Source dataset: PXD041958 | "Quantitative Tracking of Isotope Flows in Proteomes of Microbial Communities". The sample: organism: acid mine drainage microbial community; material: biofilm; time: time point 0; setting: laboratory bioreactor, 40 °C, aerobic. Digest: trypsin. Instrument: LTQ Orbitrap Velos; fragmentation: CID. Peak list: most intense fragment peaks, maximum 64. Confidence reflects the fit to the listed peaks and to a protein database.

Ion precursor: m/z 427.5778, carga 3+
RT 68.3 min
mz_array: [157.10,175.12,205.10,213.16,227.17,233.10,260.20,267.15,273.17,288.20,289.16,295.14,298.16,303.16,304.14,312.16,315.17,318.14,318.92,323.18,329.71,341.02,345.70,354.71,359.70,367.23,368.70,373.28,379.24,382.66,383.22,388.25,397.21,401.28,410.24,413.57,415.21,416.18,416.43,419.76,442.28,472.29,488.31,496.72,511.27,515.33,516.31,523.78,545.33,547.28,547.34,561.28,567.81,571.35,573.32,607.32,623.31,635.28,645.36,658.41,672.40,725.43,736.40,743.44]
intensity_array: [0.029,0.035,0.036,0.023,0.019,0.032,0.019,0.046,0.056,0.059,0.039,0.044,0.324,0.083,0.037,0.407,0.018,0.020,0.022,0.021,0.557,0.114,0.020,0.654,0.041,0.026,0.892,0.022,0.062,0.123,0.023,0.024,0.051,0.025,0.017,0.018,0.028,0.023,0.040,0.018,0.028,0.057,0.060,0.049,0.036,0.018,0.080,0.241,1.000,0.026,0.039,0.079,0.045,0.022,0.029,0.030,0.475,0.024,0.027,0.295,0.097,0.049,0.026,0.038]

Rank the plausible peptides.
  GIHSEVIGDLIK - near certain

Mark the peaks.
213.16 (internal VI), 227.17 (internal LI), 260.20 (y2+), 273.17 (y5++), 303.16 (b6-H2O++), 312.16 (b6++), 329.71 (y6++), 359.70 (b7-H2O++), 368.70 (b7++), 373.28 (y3+), 379.24 (y7++), 397.21 (b8++), 488.31 (y4+), 511.27 (b10++), 545.33 (y5+), 567.81 (b11++), 623.31 (b6+), 658.41 (y6+), 736.40 (b7+)